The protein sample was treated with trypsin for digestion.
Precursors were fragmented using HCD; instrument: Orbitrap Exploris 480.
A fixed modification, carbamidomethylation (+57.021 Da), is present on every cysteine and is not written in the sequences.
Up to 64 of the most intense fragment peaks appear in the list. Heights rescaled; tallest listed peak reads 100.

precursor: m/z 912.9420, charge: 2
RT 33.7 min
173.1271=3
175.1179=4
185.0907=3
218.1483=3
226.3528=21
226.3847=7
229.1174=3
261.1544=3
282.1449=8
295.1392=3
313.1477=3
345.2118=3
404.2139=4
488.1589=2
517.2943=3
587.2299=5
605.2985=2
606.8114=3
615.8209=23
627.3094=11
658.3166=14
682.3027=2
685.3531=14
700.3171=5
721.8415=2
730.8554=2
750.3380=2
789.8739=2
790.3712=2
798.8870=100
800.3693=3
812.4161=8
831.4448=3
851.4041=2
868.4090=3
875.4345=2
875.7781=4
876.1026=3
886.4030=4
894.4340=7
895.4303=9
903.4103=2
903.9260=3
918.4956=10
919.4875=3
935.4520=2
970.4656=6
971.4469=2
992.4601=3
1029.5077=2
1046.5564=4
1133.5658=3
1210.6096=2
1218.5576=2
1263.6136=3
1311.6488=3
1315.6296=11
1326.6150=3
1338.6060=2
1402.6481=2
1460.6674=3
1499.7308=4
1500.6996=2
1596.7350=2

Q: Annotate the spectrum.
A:
ion	m/z
internal PS	185.0907
b(2)	229.1174
y(3)	261.1544
internal PPS	282.1449
y(7)	627.3094
y(14)^2+	658.3166
y(17)-H2O^2+	789.8739
y(17)-NH3^2+	790.3712
y(17)^2+	798.8870
p-H2O^2+	903.9260
y(10)	935.4520
y(11)	992.4601
y(13)	1218.5576
y(14)	1315.6296
y(15)	1402.6481
y(16)	1499.7308
y(17)	1596.7350

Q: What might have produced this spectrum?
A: VEPPSPPEGPPNPGPDGGK
Confidence in the match: high

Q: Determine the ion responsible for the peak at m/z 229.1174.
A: The peak at m/z 229.1174 comes from b(2), that is, the first 2 residues (VE), charge 1+.

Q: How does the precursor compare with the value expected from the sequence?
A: Calculation gives m/z 912.9418, hence an error of +0.2 ppm.

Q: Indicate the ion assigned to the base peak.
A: Assignment for m/z 798.8870: y(17)^2+, i.e. the last 17 residues (PPSPPEGPPNPGPDGGK), charge 2+.

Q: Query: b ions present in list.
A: b2.